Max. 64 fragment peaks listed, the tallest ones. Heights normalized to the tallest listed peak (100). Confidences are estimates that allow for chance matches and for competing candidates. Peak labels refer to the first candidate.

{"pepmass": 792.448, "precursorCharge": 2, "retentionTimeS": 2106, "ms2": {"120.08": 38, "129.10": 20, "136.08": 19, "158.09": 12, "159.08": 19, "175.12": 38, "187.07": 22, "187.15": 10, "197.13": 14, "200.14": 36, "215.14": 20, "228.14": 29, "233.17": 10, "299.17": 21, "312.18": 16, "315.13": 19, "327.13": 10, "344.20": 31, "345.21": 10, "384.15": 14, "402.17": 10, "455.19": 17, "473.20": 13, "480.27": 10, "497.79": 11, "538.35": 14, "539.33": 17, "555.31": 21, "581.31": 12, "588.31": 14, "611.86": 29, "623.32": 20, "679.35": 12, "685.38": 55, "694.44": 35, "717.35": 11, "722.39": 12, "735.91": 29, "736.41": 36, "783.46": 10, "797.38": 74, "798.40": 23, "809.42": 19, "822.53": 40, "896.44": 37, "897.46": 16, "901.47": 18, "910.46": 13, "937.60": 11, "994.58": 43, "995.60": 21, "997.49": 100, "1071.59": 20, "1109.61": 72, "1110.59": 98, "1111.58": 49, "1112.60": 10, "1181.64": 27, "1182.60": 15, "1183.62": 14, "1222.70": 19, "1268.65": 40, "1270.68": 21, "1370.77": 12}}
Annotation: 1109.61 y10, 685.38 y12 2+, 994.58 y9, 822.53 y7, 175.12 y1, 120.08 immonium F, 694.44 y6, 344.20 b3-H2O, 735.91 y13 2+, 611.86 y11 2+, 555.31 y10 2+, 215.14 b2, 1222.70 y11, 312.18 y2, 197.13 b2-H2O, 538.35 y4, 158.09 y1-NH3, 497.79 y9 2+, 783.46 p-H2O 2+, 187.15 a2
Best hit: ITFIDGDKGVLLHR
Probability correct: 0.99
Calculated monoisotopic mass: 1582.8831 Da
Intensity explained: 35%
Bonds covered: 10 of 13
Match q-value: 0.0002
Measured neutral mass: 1582.881 Da

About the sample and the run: Peptides were generated by digestion with trypsin. Measured on LTQ Orbitrap Elite (HCD).